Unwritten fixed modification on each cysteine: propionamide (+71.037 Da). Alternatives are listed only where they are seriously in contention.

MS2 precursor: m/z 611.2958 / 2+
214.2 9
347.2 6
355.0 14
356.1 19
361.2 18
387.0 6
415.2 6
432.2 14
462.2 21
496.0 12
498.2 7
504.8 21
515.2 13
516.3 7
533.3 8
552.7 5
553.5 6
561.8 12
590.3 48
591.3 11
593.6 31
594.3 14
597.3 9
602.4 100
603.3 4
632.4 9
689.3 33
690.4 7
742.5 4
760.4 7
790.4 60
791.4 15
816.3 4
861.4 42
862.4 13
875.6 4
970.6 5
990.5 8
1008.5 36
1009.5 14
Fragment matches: b2 at 214.2, y3 at 347.2, b3 at 361.2, b4-NH3 at 415.2, b4 at 432.2, y4 at 462.2, y9-H2O²⁺ at 496.0, y9²⁺ at 504.8, b5-H2O at 515.2, b5 at 533.3, y10²⁺ at 561.8, y5 at 590.3, y5 M+1 at 591.3, p-H2O²⁺ at 602.4, b6 at 632.4, y6 at 689.3, y6 M+1 at 690.4, b7-H2O at 742.5, b7 at 760.4, y7 at 790.4, y7 M+1 at 791.4, y8 at 861.4, y8 M+1 at 862.4, b8 at 875.6, b9 at 990.5, y9 at 1008.5, y9 M+1 at 1009.5
Possible identities: {"VNFATVQDDGR": 0.99}
PTMs: none | Molecular formula: C51H80N16O19 | Share of listed intensity explained: 81% | Bond coverage: 9 of 10 | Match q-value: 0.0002 | Observed mass: 1220.577 Da

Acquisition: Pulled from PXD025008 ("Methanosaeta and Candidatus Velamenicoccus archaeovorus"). Sample conditions: run type: fraction series; organism: Methanosaeta and Candidatus Velamenicoccus archaeovorus (enrichment culture); material: cells; medium: methanogenic medium with limonene as carbon source; extract: 10 000 S pellet (10kS cells); fraction: gel slice 02. Digested with trypsin. Note that the data were acquired on LTQ Orbitrap Velos with CID fragmentation. MS2 resolution: low (0.5 m/z tolerance).